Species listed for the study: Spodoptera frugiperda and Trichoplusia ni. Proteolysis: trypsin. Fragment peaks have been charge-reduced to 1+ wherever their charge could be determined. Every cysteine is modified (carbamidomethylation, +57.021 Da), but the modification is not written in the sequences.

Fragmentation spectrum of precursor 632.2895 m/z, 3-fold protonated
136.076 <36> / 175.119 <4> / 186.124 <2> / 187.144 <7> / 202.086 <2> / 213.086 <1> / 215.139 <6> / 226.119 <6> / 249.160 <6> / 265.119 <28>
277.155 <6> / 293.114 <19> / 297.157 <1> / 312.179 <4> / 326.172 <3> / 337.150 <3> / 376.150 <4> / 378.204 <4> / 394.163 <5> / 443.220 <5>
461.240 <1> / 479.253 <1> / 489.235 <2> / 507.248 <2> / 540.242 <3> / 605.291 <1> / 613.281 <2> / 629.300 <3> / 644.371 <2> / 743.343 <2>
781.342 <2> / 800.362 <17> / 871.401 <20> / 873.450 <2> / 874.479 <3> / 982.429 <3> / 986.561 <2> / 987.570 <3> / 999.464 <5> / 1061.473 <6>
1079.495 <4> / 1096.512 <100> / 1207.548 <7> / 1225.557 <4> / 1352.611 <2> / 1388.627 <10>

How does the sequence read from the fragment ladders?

The neutral mass of the precursor (m/z 632.2895, 3+) is 1893.847 Da.

y series | from C-terminus | start H2O + H+ (19.018):
y1 175.119: +156.101 = R
y2 312.179: +137.060 = H
y3 443.220: +131.041 = M
y4 629.300: +186.080 = W
y5 743.343: +114.043 = N
y6 800.362: +57.019 = G
y7 871.401: +71.039 = A
y8 999.464: +128.063 = Q
y9 1096.512: +97.048 = P
y10 1225.557: +129.045 = E
y11 1388.627: +163.070 = Y
MH+ - last y ion: 506.23 = an unread stretch

Reading from the N-terminal end, the b series starts at a proton (1.007):
b2 293.114: +292.107 = possibly E + Y
b3 394.163: +101.049 = T
b4 507.248: +113.085 = L/I

Putting the steps together: [292.107]TLYEPQAGNWMHR. This is not a full sequence. L stands for leucine or isoleucine, which have the same mass.

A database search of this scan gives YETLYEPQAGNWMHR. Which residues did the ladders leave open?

- YE: calculated 292.106, observed 292.107
Whole peptide: calculated 1893.847 Da, measured 1893.847.

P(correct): 99%
Fragment matches:
  136.08 immonium Y
  175.12 y1
  187.14 internal-TL-CO
  215.14 internal-TL
  226.12 internal-PQ
  249.16 internal-LY-CO
  265.12 a2
  277.16 internal-LY
  293.11 b2
  297.16 internal-PQA
  312.18 y2
  376.15 b3-H2O
  378.20 internal-TLY
  394.16 b3
  443.22 y3
  479.25 a4
  489.24 b4-H2O
  507.25 b4
  540.24 y9-NH3^2
  613.28 y10^2
  629.30 y4
  743.34 y5
  781.34 b6-H2O
  800.36 y6
  871.40 y7
  982.43 y8-NH3
  999.46 y8
  1079.50 y9-NH3
  1096.51 y9
  1207.55 y10-H2O
  1225.56 y10
  1388.63 y11